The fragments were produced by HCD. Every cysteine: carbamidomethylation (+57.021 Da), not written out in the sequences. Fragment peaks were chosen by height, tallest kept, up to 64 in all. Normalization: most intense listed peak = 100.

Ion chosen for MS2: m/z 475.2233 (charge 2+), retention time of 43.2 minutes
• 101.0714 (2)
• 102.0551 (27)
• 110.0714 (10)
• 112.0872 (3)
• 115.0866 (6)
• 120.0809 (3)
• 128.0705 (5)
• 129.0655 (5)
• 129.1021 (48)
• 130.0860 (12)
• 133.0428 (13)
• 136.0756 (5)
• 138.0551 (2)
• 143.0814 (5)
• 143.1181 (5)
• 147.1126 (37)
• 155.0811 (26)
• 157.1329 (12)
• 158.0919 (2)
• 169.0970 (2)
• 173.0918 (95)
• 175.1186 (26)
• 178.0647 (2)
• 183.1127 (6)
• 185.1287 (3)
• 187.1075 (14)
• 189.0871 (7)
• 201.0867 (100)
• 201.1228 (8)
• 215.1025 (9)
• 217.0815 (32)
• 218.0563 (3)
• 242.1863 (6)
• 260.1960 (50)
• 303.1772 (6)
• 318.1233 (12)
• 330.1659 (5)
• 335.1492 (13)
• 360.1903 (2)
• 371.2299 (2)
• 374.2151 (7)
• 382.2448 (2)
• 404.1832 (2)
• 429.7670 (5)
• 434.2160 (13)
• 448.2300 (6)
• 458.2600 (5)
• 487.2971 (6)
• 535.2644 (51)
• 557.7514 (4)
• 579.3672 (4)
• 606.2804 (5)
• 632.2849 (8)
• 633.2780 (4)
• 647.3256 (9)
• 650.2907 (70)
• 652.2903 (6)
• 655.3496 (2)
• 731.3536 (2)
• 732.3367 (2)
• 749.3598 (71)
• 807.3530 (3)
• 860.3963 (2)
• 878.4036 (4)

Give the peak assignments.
{"201.09": "b2", "173.09": "a2", "749.36": "y6", "650.29": "y5", "535.26": "y4", "217.08": "internal-DT", "102.06": "immonium E", "175.12": "y1", "187.11": "internal-VD-CO", "335.15": "y2", "434.22": "y3", "133.04": "immonium C(cam)", "318.12": "y2-NH3", "215.10": "internal-VD", "201.12": "internal-TV", "632.28": "y5-H2O", "189.09": "internal-DT-CO", "183.11": "internal-TV-H2O", "878.40": "y7", "112.09": "immonium R-NH3", "731.35": "y6-H2O", "860.40": "y7-H2O", "158.09": "y1-NH3", "732.34": "y6-NH3"}

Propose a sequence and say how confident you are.
AEVDTVCR, probability 99%

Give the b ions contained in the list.
b2.

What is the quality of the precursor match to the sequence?
The m/z calculates to 475.2240, so the error is -1.5 ppm.